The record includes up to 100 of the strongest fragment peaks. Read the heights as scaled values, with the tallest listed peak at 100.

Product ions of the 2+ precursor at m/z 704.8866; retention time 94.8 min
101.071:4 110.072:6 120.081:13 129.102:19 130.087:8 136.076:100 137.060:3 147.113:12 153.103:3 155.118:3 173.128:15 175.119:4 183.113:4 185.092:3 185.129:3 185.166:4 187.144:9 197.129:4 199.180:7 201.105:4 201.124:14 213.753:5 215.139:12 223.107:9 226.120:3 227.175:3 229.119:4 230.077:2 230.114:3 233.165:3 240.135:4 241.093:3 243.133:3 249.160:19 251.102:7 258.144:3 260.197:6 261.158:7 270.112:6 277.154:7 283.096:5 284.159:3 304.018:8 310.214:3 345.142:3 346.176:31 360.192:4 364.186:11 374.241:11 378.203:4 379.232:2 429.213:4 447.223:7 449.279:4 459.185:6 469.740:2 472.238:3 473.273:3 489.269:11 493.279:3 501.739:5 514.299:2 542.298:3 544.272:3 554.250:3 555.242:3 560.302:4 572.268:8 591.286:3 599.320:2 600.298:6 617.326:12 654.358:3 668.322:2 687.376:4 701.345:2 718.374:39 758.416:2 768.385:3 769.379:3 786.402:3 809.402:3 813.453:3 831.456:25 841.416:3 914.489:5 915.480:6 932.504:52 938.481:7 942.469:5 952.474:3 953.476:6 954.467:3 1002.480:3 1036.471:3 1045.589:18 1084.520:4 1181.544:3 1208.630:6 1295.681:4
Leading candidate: LSYLTLTQDNLK
Confidence in the match: 99%
Mods: none
Chemical formula: C63H105N15O21
Monoisotopic mass: 1407.7609 Da
Precursor mass error: -1.6 ppm
Explained intensity: 69%
Backbone bonds with an ion: 11 of 11
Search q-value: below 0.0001
Source protein: Chaperone protein HtpG (htpG, A0AAI8MM16)
Protein positions: 44-55
Organism: Helicobacter cinaedi
Neutral mass: 1407.759 Da
Interpreted peaks: 147.113 = y1; 260.197 = y2; 374.241 = y3; 489.269 = y4; 617.326 = y5; 718.374 = y6; 831.456 = y7; 932.504 = y8; 1045.589 = y9; 1295.681 = y11; 201.124 = b2; 364.186 = b3; 129.102 = y1-18; 130.087 = y1-17; 472.238 = y4-17; 599.320 = y5-18; 600.298 = y5-17; 701.345 = y6-17; 813.453 = y7-18; 914.489 = y8-18; 915.480 = y8-17; 514.299 = y9-18^2+; 183.113 = b2-18; 346.176 = b3-18; 560.302 = b5-18; 173.128 = a2; 187.144 = internal LT-28; 197.129 = internal LT-18; 215.139 = internal LT; 223.107 = internal SY-28; 230.077 = internal DN; 230.114 = internal TQ; 249.160 = internal YL-28; 251.102 = internal SY; 277.154 = internal YL; 345.142 = internal TQD; 360.192 = internal YLT-18; 378.203 = internal YLT; 459.185 = internal TQDN; 101.071 = imm. Q; 136.076 = imm. Y

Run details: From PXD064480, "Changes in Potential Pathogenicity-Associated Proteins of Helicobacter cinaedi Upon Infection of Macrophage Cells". Source organism: Helicobacter cinaedi CCUG 18818 = ATCC BAA-847. Experimental condition: strain: ATCC BAA-847. The digest was prepared with trypsin. Data acquired on Q Exactive HF.